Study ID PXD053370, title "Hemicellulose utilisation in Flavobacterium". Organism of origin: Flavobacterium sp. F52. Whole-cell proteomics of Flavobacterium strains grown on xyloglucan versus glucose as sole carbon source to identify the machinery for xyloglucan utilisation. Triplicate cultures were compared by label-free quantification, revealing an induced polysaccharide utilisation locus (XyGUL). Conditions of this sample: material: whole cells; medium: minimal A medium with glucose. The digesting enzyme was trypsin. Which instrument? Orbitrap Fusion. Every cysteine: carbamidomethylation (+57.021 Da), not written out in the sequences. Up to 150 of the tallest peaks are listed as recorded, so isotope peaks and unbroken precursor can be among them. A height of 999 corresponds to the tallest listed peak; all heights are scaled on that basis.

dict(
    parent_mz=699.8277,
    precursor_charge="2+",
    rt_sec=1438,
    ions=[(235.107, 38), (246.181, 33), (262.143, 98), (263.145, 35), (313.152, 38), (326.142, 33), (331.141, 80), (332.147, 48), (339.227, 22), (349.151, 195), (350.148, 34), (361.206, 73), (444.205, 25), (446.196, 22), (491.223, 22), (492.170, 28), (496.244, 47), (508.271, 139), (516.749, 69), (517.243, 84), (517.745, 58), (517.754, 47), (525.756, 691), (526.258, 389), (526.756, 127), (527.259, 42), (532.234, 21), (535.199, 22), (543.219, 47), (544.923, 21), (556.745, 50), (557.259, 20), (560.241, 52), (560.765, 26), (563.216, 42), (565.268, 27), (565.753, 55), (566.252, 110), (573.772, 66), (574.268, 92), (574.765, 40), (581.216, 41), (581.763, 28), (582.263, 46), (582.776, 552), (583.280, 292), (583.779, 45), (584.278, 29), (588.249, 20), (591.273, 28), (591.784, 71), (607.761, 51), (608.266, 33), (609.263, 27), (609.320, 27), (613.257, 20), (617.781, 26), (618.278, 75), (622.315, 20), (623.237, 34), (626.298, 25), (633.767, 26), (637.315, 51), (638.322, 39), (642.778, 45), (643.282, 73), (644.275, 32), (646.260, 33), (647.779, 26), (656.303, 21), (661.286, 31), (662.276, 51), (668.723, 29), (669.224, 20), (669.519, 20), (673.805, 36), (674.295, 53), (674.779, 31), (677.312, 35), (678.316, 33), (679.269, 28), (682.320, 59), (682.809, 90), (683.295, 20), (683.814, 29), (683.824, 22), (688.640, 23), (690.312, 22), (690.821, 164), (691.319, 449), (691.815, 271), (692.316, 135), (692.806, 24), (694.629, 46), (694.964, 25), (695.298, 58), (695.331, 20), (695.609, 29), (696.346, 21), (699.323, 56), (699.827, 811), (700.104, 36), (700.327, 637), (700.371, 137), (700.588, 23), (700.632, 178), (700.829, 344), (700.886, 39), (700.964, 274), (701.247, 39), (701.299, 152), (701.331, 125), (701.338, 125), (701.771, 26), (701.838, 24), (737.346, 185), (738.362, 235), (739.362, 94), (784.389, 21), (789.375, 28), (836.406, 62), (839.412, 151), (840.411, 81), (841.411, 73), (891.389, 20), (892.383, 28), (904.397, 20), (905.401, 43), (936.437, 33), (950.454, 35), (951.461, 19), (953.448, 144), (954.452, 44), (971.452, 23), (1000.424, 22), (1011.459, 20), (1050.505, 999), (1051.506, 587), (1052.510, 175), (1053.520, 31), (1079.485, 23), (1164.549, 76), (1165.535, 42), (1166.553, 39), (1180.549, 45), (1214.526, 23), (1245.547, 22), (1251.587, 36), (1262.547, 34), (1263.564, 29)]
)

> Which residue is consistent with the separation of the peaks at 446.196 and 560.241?
Gap: 114.045 | Match: asparagine (N) | Residue mass: 114.043

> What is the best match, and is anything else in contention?
FSNPNTTEFVDK
Estimated confidence: 99%

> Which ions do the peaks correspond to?
y2+: 262.143
y3+: 361.206
y4+: 508.271
y5+: 637.315
y6+: 738.362
y7+: 839.412
y8+: 953.448
y9+: 1050.505
y9++: 525.756
y10+: 1164.549
y10++: 582.776
y11+: 1251.587
y11++: 626.298
b2+: 235.107
b3+: 349.151
b4+: 446.196
b5+: 560.241
b6+: 661.286
b8+: 891.389
y8-NH3+: 936.437
y9-H2O++: 516.749
y9-NH3++: 517.243
y10-H2O++: 573.772
y10-NH3++: 574.268
y11-NH3++: 617.781
b3-H2O+: 331.141
b5-NH3+: 543.219
b6-H2O+: 643.282
b6-NH3+: 644.275
p-H2O++: 690.821
p-NH3++: 691.319
p++: 699.827
internal PNT: 313.152
internal NPN: 326.142
y2+ M+1: 263.145
y9-NH3++ M+1: 517.745
y9++ M+1: 526.258
y9++ M+2: 526.756
y9++ M+3: 527.259
y10-NH3++ M+1: 574.765
y10++ M+1: 583.280
y10++ M+2: 583.779
y10++ M+3: 584.278
y5+ M+1: 638.322
p-NH3++ M+1: 691.815
p-NH3++ M+2: 692.316
p++ M+1: 700.327
y6+ M+1: 739.362
y7+ M+1: 840.411
y7+ M+2: 841.411
y8+ M+1: 954.452
y9+ M+1: 1051.506
y9+ M+2: 1052.510
y9+ M+3: 1053.520

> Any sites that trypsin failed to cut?
No missed cleavages.

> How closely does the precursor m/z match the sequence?
Theoretical m/z = 699.8304, thus error = -3.9 ppm.

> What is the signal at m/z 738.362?
The peak at m/z 738.362 belongs to y6+, i.e. the last 6 residues (TEFVDK), charge 1+.

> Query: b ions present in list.
b2, b3, b4, b5, b6 and b8.